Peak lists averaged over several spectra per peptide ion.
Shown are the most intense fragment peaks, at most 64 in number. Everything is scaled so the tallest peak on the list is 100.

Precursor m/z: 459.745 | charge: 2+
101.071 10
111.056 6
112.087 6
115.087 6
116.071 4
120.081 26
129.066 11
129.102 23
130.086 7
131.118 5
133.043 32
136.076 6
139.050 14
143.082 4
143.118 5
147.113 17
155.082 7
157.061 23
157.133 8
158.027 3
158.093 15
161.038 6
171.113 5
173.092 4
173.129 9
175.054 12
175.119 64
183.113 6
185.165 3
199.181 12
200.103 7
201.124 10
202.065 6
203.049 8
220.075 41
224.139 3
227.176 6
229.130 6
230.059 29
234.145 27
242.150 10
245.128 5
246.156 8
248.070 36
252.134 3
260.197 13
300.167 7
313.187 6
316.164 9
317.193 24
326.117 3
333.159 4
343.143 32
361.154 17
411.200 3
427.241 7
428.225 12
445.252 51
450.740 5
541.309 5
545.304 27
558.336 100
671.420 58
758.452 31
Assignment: C[+57.0215]SILQAAR (99%)
Monoisotopic mass: 917.4753 Da
Matched intensity: 69%
Cleavages seen: 7 of 7
Order not fixed by the main ion series: none
Peaks accounted for: 175.119 y1+, 246.156 y2+, 317.193 y3+, 445.252 y4+, 558.336 y5+, 671.420 y6+, 758.452 y7+, 248.070 b2+, 361.154 b3+, 158.093 y1-NH3+, 229.130 y2-NH3+, 300.167 y3-NH3+, 427.241 y4-H2O+, 428.225 y4-NH3+, 541.309 y5-NH3+, 230.059 b2-H2O+, 343.143 b3-H2O+, 133.043 a1+, 220.075 a2+, 333.159 a3+, 450.740 precursor-H2O++, 115.087 int AA-CO, 143.082 int AA, 173.129 int SI-CO, 183.113 int SI-H2O, 199.181 int IL-CO, 200.103 int QA, 201.124 int SI, 227.176 int IL, 242.150 int LQ, 313.187 int LQA, 101.071 Q immonium, 112.087 R-NH3 immonium

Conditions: Taxon: Escherichia coli. Method used for fragmentation: HCD.